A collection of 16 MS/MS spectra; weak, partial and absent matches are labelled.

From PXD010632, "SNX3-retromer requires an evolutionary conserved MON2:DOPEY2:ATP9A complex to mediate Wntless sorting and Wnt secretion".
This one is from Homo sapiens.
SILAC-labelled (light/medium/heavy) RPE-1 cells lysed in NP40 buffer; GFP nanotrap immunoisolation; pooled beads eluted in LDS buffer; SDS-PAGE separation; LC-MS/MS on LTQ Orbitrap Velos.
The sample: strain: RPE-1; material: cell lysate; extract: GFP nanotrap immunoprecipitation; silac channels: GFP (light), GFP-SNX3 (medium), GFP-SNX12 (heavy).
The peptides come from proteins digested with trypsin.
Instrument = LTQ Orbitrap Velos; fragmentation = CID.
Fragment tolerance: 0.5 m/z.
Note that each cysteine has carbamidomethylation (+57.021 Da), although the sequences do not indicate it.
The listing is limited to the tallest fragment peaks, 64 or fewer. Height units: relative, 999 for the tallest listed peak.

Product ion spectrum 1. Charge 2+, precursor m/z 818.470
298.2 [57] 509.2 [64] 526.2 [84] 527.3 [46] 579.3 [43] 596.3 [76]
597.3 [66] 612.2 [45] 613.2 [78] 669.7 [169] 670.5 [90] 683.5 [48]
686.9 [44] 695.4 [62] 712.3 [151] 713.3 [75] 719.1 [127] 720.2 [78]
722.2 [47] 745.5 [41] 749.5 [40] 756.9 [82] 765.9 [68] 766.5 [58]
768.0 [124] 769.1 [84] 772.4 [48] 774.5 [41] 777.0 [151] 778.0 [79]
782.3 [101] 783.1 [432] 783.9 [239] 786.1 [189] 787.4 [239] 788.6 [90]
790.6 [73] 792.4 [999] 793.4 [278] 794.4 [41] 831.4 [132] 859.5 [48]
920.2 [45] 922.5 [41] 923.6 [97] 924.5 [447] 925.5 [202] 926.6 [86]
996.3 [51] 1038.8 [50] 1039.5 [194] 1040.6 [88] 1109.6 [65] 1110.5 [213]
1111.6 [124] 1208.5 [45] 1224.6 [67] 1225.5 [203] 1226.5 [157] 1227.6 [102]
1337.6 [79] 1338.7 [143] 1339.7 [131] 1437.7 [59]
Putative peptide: TPVIDADK[Label:2H(4)]PVSSQLR[Label:13C(6)]
Est. probability: 0.99
Next best: none close
Bonds covered: 10 of 14
Species: Homo sapiens
Peak annotations: 509.2 (y4); 596.3 (y5); 695.4 (y6); 792.4 (y7); 924.5 (y8); 1039.5 (y9); 1225.5 (y11); 613.2 (y11^2); 1338.7 (y12); 669.7 (y12^2); 768.0 (y14^2); 298.2 (b3); 526.2 (b5); 597.3 (b6); 712.3 (b7); 774.5 (y7-18); 1208.5 (y11-17); 1109.6 (b11-18); 1110.5 (y10 or b11-17); 713.3 (b7 iso1); 793.4 (y7 iso1); 925.5 (y8 iso1); 1226.5 (y11 iso1); 1339.7 (y12 iso1)

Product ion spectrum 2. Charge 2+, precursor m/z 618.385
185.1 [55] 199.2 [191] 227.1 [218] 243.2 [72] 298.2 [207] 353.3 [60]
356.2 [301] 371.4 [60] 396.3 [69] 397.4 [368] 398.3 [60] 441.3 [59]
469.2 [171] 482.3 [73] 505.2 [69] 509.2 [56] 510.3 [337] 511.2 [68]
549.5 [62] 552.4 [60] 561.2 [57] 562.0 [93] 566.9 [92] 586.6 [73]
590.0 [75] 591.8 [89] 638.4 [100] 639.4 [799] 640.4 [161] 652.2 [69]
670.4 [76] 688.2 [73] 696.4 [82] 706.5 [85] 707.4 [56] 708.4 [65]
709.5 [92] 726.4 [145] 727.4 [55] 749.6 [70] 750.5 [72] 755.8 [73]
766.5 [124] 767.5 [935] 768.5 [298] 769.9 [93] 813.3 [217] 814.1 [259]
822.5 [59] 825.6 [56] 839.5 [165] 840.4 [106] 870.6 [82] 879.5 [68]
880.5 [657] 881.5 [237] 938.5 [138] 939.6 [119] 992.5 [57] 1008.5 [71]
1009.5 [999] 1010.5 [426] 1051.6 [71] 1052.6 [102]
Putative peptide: LLELQELVLR[Label:13C(6)15N(4)]
Est. probability: 0.99
Next best: none close
Bonds covered: 9 of 9
Peak annotations: 185.1 (y1); 298.2 (y2); 397.4 (y3); 510.3 (y4); 639.4 (y5); 767.5 (y6); 880.5 (y7); 1009.5 (y8); 562.0 (y9^2); 227.1 (b2); 356.2 (b3); 469.2 (b4); 726.4 (b6); 839.5 (b7); 938.5 (b8); 1051.6 (b9); 992.5 (y8-17); 708.4 (b6-18); 822.5 (b7-17); 199.2 (a2); 441.3 (a4); 398.3 (y3 iso1); 511.2 (y4 iso1); 640.4 (y5 iso1); 727.4 (b6 iso1); 768.5 (y6 iso1); 840.4 (b7 iso1); 881.5 (y7 iso1); 1010.5 (y8 iso1)

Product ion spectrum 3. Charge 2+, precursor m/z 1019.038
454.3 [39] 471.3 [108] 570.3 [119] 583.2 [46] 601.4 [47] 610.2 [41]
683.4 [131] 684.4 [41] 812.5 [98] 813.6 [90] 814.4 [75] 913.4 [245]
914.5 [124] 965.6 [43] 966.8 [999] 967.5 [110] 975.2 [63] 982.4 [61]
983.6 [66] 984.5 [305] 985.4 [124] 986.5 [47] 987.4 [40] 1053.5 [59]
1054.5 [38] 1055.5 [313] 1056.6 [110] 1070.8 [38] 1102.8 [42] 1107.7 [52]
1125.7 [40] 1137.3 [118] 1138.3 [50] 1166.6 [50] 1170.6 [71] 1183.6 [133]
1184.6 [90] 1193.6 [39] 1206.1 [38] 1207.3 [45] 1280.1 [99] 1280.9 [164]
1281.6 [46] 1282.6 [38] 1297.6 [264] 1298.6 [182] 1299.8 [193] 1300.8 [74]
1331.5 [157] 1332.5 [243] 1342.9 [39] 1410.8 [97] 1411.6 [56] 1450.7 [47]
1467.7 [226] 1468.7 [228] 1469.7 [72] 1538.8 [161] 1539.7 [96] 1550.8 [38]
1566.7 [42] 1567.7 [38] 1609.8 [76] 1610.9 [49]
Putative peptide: LNEAAAGLNQAATELVQASR[Label:13C(6)15N(4)]
Est. probability: 0.99
Next best: none close
Bonds covered: 11 of 19
Species: Homo sapiens
Peak annotations: 471.3 (y4); 683.4 (y6); 812.5 (y7); 913.4 (y8); 984.5 (y9); 1055.5 (y10); 1183.6 (y11); 1297.6 (y12); 1410.8 (y13); 1538.8 (y15); 1609.8 (y16); 982.4 (b10); 1053.5 (b11); 1566.7 (b16); 967.5 (y9-17); 1166.6 (y11-17); 610.2 (b7-17); 570.3 (y5 or b6); 1467.7 (b15 or y14); 684.4 (y6 iso1); 914.5 (y8 iso1); 985.4 (y9 iso1); 1054.5 (b11 iso1); 1056.6 (y10 iso1); 1184.6 (y11 iso1); 1298.6 (y12 iso1); 1411.6 (y13 iso1); 1539.7 (y15 iso1); 1567.7 (b16 iso1); 1610.9 (y16 iso1)

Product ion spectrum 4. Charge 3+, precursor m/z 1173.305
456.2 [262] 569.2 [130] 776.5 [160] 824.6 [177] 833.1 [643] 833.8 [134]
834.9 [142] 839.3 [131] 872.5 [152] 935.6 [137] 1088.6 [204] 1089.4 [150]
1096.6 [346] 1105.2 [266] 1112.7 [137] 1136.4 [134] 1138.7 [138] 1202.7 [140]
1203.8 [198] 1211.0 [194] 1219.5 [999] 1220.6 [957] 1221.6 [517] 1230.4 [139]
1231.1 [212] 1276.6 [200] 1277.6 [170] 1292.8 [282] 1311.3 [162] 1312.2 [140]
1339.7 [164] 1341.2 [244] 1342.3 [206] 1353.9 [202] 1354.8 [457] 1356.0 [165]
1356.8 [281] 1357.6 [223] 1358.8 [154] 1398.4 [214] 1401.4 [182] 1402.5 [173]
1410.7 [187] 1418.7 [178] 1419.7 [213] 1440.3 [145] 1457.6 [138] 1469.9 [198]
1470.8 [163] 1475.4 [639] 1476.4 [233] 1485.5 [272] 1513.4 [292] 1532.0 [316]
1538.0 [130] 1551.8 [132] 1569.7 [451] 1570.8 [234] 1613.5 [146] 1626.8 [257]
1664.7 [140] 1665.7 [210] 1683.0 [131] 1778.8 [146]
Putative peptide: DVQIILESCHNQNILGTILHPNGNITELLLK[Label:13C(6)15N(2)]
Est. probability: 0.90
Next best: none close
Bonds covered: 12 of 30
Species: Homo sapiens
Peak annotations: 1219.5 (y11); 1356.8 (y12); 1469.9 (y13); 1105.2 (y20^2); 1231.1 (y22^2); 1418.7 (y25^2); 1475.4 (y26^2); 1532.0 (y27^2); 456.2 (b4); 569.2 (b5); 1551.8 (b13); 776.5 (b13^2); 1664.7 (b14); 833.1 (b14^2); 1341.2 (b24^2); 1569.7 (b28^2); 1202.7 (y11-17); 1339.7 (y12-17); 1419.7 (b12-18); 1220.6 (y11 iso1); 1357.6 (y12 iso1); 1470.8 (y13 iso1)

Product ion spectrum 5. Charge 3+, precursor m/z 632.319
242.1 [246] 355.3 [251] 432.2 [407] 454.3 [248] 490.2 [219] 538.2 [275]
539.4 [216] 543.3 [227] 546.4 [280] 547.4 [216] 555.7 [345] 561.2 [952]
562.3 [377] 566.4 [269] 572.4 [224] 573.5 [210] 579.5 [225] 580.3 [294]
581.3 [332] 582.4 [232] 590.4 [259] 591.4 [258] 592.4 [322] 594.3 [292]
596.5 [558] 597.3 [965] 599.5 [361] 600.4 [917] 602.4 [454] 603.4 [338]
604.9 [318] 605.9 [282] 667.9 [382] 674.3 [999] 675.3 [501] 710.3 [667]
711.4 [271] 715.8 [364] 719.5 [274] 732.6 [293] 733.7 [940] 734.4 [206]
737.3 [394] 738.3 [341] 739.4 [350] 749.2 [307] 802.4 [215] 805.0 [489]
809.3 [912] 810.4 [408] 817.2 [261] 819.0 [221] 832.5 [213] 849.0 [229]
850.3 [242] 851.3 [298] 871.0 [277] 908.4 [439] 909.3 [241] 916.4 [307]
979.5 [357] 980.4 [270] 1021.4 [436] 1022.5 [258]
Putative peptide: LQHQTELENQLEYNK[Label:13C(6)15N(2)]
Est. probability: 0.99
Next best: none close
Bonds covered: 9 of 14
Species: Homo sapiens
Peak annotations: 432.2 (y3); 561.2 (y4); 674.3 (y5); 802.4 (y6); 916.4 (y7); 242.1 (b2); 737.3 (b6); 850.3 (b7); 979.5 (b8); 667.9 (b11^2); 732.6 (b12^2); 871.0 (b14^2); 538.2 (b9-18^2); 490.2 (b8^2 or b4-17); 580.3 (a5 or y9^2); 562.3 (y4 iso1); 675.3 (y5 iso1); 980.4 (b8 iso1)

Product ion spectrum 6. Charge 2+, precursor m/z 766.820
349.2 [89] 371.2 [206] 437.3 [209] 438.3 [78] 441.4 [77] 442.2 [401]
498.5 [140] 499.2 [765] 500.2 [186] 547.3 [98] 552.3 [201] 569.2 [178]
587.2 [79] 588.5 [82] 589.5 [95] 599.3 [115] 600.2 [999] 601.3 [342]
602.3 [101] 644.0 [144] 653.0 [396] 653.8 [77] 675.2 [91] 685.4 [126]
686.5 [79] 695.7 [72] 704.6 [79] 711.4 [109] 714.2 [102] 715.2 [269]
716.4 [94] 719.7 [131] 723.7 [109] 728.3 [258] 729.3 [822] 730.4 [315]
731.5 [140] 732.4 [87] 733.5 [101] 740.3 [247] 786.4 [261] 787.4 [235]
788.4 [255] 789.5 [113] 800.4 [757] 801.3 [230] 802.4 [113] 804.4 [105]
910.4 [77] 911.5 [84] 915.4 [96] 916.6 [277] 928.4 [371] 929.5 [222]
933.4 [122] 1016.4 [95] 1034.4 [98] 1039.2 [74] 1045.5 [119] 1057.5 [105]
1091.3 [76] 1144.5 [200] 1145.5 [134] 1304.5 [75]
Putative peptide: EVCSEQAETGPCR[Label:13C(6)15N(4)]
Est. probability: 0.99
Next best: none close
Bonds covered: 9 of 12
Species: Homo sapiens
Peak annotations: 442.2 (y3); 499.2 (y4); 600.2 (y5); 729.3 (y6); 800.4 (y7); 928.4 (y8); 1057.5 (y9); 1144.5 (y10); 1304.5 (y11); 653.0 (y11^2); 804.4 (b7); 933.4 (b8); 1034.4 (b9); 1091.3 (b10); 711.4 (y6-18); 910.4 (y8-18); 587.2 (b5-18); 715.2 (b6-18); 786.4 (b7-18); 915.4 (b8-18); 1016.4 (b9-18); 500.2 (y4 iso1); 601.3 (y5 iso1); 730.4 (y6 iso1); 801.3 (y7 iso1); 929.5 (y8 iso1); 1145.5 (y10 iso1)

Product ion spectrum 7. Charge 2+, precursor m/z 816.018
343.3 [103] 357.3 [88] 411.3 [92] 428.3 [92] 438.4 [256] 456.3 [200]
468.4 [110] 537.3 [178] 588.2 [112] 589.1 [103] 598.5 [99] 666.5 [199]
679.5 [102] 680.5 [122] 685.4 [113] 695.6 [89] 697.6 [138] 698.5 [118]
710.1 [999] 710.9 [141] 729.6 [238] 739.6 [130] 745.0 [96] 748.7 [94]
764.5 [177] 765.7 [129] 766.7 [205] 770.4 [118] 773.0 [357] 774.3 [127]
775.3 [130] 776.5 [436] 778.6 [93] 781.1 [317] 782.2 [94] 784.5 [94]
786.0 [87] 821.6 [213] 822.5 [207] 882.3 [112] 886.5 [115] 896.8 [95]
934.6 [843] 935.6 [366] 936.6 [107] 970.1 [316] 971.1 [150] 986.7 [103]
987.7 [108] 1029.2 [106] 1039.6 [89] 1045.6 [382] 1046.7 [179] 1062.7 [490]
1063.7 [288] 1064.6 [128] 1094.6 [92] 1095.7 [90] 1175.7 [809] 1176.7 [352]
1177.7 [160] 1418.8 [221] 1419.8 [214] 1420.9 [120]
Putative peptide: VISGVLQLGNIVFK[Label:13C(6)15N(2)]K[Label:13C(6)15N(2)]
Est. probability: 0.99
Next best: none close
Bonds covered: 11 of 14
Species: Homo sapiens
Peak annotations: 438.4 (y3); 537.3 (y4); 764.5 (y6); 821.6 (y7); 411.3 (y7^2); 934.6 (y8); 1062.7 (y9); 1175.7 (y10); 666.5 (y12^2); 1418.8 (y13); 710.1 (y13^2); 766.7 (y14^2); 357.3 (b4); 456.3 (b5); 1094.6 (b11); 1045.6 (y9-17); 679.5 (b7-18); 680.5 (b7-17); 428.3 (a5); 935.6 (y8 iso1); 1046.7 (y9-17 iso1); 1063.7 (y9 iso1); 1176.7 (y10 iso1); 1419.8 (y13 iso1)

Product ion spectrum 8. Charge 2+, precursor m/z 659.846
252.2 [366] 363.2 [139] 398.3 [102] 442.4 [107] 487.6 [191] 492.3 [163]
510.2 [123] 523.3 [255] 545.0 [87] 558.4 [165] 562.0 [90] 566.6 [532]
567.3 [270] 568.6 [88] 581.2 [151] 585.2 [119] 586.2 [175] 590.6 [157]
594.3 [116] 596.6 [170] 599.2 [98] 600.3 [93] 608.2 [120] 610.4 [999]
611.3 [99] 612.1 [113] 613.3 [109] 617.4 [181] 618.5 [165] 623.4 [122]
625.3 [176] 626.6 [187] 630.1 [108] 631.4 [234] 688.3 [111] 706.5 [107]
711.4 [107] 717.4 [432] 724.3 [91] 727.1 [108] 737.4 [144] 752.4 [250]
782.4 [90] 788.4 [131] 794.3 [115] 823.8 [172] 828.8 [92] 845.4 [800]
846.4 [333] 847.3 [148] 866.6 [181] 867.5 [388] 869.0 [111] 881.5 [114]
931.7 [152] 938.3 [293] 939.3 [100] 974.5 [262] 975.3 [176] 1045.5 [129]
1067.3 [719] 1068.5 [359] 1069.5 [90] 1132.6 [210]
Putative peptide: VSSAEGAAK[Label:13C(6)15N(2)]EEPK[Label:13C(6)15N(2)]
Est. probability: 0.99
Next best: none close
Bonds covered: 9 of 12
Species: Homo sapiens
Peak annotations: 252.2 (y2); 510.2 (y4); 717.4 (y6); 788.4 (y7); 845.4 (y8); 974.5 (y9); 1045.5 (y10); 523.3 (y10^2); 1132.6 (y11); 566.6 (y11^2); 610.4 (y12^2); 363.2 (y3-18); 846.4 (y8 iso1); 975.3 (y9 iso1)

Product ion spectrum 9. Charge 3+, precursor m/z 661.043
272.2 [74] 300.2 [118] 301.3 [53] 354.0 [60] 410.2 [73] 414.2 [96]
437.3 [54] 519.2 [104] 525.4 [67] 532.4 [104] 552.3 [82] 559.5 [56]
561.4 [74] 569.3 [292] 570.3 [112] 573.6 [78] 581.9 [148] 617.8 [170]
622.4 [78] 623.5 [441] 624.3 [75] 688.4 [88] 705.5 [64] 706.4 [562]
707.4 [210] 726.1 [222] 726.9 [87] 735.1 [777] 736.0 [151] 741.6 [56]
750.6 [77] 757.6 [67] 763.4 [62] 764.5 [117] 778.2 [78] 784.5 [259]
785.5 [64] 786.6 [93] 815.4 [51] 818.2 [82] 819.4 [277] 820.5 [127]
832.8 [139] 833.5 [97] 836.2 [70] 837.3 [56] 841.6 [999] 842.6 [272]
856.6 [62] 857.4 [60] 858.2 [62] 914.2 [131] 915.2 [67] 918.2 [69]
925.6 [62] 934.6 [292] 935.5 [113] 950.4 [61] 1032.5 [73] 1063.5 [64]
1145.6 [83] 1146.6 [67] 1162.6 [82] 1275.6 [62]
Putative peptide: IWNVHSVLNVLHSLVDK[Label:13C(6)15N(2)]
Est. probability: 0.99
Next best: none close
Bonds covered: 12 of 16
Species: Homo sapiens
Peak annotations: 569.3 (y5); 706.4 (y6); 819.4 (y7); 1032.5 (y9); 1145.6 (y10); 735.1 (y13^2); 784.5 (y14^2); 841.6 (y15^2); 934.6 (y16^2); 300.2 (b2); 414.2 (b3); 1063.5 (b9); 532.4 (b9^2); 1162.6 (b10); 581.9 (b10^2); 1275.6 (b11); 856.6 (b15^2); 914.2 (b16^2); 552.3 (y5-17); 688.4 (y6-18); 726.1 (y13-18^2); 925.6 (y16-18^2); 272.2 (a2); 570.3 (y5 iso1); 707.4 (y6 iso1); 820.5 (y7 iso1); 1146.6 (y10 iso1)

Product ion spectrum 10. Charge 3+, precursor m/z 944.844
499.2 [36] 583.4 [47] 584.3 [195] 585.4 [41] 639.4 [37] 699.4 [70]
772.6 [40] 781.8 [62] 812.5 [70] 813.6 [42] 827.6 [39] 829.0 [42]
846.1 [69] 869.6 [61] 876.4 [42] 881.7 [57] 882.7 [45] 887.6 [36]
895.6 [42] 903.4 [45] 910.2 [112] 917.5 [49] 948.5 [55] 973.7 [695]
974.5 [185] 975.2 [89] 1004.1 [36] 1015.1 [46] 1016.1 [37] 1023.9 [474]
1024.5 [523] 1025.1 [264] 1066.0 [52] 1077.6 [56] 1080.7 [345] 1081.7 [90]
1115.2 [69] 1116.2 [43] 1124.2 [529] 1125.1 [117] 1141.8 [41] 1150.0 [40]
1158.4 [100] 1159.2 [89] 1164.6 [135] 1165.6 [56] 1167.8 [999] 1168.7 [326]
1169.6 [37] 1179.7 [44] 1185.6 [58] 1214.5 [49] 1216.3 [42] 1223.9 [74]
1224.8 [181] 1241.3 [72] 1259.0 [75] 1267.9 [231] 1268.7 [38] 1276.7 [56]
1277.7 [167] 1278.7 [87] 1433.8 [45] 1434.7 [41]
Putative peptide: IGQSLSSLTSPAEQGVLSEK[Label:13C(6)15N(2)]IDSLQAR[Label:13C(6)15N(4)]
Est. probability: 0.99
Next best: none close
Bonds covered: 16 of 26
Peak annotations: 584.3 (y5); 699.4 (y6); 812.5 (y7); 948.5 (y8); 1077.6 (y9); 1164.6 (y10); 1277.7 (y11); 639.4 (y11^2); 1433.8 (y13); 846.1 (y15^2); 881.7 (y16^2); 973.7 (y18^2); 1024.5 (y19^2); 1080.7 (y20^2); 1124.2 (y21^2); 1167.8 (y22^2); 1267.9 (y24^2); 499.2 (b5); 887.6 (b9); 585.4 (y5 iso1); 813.6 (y7 iso1); 1165.6 (y10 iso1); 1278.7 (y11 iso1); 1434.7 (y13 iso1)

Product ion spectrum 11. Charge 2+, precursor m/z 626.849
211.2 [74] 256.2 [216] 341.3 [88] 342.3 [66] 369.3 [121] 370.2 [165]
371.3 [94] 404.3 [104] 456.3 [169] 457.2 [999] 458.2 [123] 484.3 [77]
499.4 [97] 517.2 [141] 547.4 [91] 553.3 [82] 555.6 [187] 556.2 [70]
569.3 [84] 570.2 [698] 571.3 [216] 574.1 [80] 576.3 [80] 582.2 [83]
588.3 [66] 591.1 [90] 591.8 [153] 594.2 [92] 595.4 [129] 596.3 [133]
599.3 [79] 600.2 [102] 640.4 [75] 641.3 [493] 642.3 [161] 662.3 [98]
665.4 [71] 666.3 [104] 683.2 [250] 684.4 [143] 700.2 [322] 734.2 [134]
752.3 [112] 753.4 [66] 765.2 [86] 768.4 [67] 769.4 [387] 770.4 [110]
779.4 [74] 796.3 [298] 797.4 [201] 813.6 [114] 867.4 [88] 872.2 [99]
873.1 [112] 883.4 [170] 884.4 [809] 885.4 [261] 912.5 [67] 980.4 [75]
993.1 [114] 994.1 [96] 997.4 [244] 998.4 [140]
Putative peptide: AALLDQALSNAR[Label:13C(6)15N(4)]
Est. probability: 0.99
Next best: none close
Bonds covered: 8 of 11
Peak annotations: 370.2 (y3); 457.2 (y4); 570.2 (y5); 641.3 (y6); 769.4 (y7); 884.4 (y8); 499.4 (y9^2); 556.2 (y10^2); 369.3 (b4); 484.3 (b5); 683.2 (b7); 796.3 (b8); 883.4 (b9); 752.3 (y7-17); 594.2 (b6-18); 665.4 (b7-18); 666.3 (b7-17); 779.4 (b8-17); 456.3 (a5); 768.4 (a8); 256.2 (y2 or b3); 997.4 (y9 or b10); 458.2 (y4 iso1); 571.3 (y5 iso1); 642.3 (y6 iso1); 684.4 (b7 iso1); 753.4 (y7-17 iso1); 770.4 (y7 iso1); 885.4 (y8 iso1)

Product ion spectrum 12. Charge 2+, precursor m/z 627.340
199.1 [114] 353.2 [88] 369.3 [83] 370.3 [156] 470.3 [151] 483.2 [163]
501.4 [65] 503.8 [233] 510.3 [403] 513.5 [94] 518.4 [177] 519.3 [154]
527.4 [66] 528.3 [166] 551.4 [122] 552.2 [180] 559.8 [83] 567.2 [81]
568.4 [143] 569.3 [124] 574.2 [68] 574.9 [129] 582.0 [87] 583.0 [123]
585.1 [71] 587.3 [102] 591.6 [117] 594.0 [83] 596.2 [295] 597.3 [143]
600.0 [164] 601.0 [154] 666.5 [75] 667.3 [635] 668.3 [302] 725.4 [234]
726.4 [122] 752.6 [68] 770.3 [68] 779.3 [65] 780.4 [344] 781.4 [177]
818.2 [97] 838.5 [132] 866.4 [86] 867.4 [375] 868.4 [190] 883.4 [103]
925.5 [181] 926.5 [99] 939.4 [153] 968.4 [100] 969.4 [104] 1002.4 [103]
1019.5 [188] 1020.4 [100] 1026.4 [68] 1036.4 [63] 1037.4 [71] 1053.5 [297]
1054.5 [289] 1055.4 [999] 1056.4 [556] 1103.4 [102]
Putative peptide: VVSTSLDCLQK[Label:2H(4)]
Est. probability: 0.99
Next best: none close
Bonds covered: 7 of 10
Species: Homo sapiens
Peak annotations: 552.2 (y4); 667.3 (y5); 780.4 (y6); 867.4 (y7); 968.4 (y8); 1055.4 (y9); 528.3 (y9^2); 199.1 (b2); 587.3 (b6); 1103.4 (b10); 1037.4 (y9-18); 369.3 (b4-18); 668.3 (y5 iso1); 781.4 (y6 iso1); 868.4 (y7 iso1); 1056.4 (y9 iso1)

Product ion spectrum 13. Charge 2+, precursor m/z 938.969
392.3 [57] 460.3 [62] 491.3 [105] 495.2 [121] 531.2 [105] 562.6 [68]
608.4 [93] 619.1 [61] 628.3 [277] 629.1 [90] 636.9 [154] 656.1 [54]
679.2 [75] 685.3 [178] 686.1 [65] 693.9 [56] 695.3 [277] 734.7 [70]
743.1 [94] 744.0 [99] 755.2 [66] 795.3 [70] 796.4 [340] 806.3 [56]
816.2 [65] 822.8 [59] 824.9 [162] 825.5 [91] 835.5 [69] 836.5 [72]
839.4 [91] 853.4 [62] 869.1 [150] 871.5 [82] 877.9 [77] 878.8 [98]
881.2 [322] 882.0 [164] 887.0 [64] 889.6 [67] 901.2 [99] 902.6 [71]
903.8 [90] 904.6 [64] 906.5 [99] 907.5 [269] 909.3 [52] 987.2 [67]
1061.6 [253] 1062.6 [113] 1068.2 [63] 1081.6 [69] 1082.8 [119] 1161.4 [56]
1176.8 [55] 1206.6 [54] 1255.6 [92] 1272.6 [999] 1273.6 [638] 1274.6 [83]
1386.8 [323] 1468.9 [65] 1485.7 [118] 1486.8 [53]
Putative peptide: DLYVNPNHQTSLGQER[Label:13C(6)]
Est. probability: 0.99
Next best: none close
Bonds covered: 10 of 15
Species: Homo sapiens
Peak annotations: 495.2 (y4); 608.4 (y5); 695.3 (y6); 796.4 (y7); 1061.6 (y9); 531.2 (y9^2); 1272.6 (y11); 636.9 (y11^2); 1386.8 (y12); 693.9 (y12^2); 1485.7 (y13); 824.9 (y14^2); 881.2 (y15^2); 392.3 (b3); 491.3 (b4); 1081.6 (b9); 906.5 (y8-18); 907.5 (y8-17); 1255.6 (y11-17); 685.3 (b6-17); 1062.6 (y9 iso1); 1273.6 (y11 iso1); 1486.8 (y13 iso1)

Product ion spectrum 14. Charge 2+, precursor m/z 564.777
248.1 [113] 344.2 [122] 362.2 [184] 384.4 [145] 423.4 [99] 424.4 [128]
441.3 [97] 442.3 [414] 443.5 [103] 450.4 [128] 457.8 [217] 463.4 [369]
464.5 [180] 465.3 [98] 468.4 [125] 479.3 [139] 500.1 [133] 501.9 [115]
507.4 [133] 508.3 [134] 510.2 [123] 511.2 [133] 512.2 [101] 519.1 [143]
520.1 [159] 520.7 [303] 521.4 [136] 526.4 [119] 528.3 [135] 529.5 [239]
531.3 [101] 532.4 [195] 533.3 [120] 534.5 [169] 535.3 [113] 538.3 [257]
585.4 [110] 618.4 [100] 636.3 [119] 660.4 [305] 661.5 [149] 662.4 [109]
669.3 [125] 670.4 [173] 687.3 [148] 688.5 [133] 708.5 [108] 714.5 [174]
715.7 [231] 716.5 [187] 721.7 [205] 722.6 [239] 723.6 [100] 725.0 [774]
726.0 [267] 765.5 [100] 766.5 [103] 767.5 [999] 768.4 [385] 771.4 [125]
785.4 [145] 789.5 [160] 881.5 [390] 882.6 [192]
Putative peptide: CSNPLDTSVK[Label:13C(6)15N(2)]
Est. probability: 0.50
Next best: none close
Peak annotations: 442.3 (y4); 670.4 (y6); 767.5 (y7); 384.4 (y7^2); 881.5 (y8); 248.1 (b2); 362.2 (b3); 687.3 (b6); 443.5 (y4 iso1); 768.4 (y7 iso1); 882.6 (y8 iso1)

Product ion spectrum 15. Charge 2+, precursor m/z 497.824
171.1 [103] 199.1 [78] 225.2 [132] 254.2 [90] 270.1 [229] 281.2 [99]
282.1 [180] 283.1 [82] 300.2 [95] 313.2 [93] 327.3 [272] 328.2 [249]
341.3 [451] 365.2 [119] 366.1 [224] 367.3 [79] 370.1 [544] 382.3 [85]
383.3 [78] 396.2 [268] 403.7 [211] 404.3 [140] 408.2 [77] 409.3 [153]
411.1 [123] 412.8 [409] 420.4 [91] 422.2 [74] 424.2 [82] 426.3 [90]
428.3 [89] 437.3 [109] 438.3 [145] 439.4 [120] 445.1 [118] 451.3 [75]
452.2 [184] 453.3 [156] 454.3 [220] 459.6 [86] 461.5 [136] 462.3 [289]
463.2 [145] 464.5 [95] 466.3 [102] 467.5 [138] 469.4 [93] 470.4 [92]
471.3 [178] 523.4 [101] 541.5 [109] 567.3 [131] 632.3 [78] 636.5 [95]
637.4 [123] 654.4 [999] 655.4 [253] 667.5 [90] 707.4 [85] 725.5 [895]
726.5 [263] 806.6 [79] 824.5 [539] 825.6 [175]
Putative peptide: GLVASLISVK[Label:13C(6)15N(2)]
Est. probability: 0.99
Next best: none close
Bonds covered: 8 of 9
Species: Homo sapiens
Peak annotations: 254.2 (y2); 341.3 (y3); 454.3 (y4); 567.3 (y5); 654.4 (y6); 725.5 (y7); 824.5 (y8); 412.8 (y8^2); 469.4 (y9^2); 171.1 (b2); 270.1 (b3); 428.3 (b5); 437.3 (y4-17); 707.4 (y7-18); 806.6 (y8-18); 523.4 (b6-18); 313.2 (a4); 636.5 (b7-18 or y6-18); 655.4 (y6 iso1); 726.5 (y7 iso1); 825.6 (y8 iso1)

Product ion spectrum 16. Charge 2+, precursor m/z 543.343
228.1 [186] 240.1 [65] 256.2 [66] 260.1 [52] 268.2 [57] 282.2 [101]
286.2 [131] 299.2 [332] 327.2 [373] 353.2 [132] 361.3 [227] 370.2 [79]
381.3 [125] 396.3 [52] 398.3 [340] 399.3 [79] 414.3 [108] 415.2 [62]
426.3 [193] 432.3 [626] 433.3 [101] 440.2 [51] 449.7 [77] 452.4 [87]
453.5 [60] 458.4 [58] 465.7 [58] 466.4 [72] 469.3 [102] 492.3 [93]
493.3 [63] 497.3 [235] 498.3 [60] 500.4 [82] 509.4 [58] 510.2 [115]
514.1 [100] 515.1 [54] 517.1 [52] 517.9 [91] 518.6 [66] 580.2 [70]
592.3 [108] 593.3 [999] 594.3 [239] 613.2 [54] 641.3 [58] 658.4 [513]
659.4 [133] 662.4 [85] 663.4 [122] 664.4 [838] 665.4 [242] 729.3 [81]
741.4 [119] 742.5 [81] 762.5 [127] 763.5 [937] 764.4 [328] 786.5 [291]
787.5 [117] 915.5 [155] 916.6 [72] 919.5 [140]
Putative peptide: VAGVVAPTLPR[Label:13C(6)]
Est. probability: 0.70
Next best: none close
Peak annotations: 492.3 (y4); 915.5 (y9); 458.4 (y9^2); 228.1 (b3); 327.2 (b4); 426.3 (b5); 497.3 (b6); 260.1 (y2-18); 741.4 (y7-18); 299.2 (a4); 469.3 (a6); 498.3 (b6 iso1); 916.6 (y9 iso1)